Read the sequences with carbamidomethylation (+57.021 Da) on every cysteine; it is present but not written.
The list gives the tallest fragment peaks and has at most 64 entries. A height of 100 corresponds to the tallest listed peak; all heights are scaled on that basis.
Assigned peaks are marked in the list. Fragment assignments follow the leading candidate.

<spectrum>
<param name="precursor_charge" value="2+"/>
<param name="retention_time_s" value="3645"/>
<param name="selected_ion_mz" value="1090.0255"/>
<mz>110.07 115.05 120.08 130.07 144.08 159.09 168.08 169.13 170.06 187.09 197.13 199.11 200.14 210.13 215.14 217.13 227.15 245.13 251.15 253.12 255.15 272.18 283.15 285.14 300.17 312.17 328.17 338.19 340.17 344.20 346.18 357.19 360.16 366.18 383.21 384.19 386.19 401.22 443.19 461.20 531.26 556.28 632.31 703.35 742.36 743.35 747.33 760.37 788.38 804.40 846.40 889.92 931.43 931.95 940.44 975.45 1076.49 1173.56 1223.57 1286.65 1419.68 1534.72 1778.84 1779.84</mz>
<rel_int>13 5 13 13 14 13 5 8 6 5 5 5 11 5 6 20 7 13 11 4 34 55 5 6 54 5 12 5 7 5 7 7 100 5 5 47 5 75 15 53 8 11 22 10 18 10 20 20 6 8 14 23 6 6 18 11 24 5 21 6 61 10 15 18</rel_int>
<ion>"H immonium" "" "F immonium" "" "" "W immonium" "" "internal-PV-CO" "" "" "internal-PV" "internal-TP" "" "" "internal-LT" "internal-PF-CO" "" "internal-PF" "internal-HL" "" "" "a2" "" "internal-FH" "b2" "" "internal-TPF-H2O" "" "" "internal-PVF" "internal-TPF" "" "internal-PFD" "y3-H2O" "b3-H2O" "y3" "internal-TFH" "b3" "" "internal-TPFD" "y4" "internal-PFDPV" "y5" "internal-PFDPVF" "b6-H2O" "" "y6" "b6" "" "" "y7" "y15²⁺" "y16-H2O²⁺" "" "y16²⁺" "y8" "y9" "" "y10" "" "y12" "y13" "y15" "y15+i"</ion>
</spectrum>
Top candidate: WLTPFDPVFTEVDTFHLD, 99%
Elemental formula: C105H143N21O30
Calculated mass: 2178.0310 Da
Mass error: +2.5 ppm
Share of listed intensity explained: 82%
Cleavages seen: 12 of 17
From protein: Protein Z-dependent protease inhibitor (SERPINA10, Q9UK55)
Species: Homo sapiens
Neutral mass: 2178.036 Da
Order not shown by the fragments: W1-L2, P4-F5, P7-V8, H16-D18

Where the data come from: The sample under study is from Homo sapiens. Acquired with HCD fragmentation.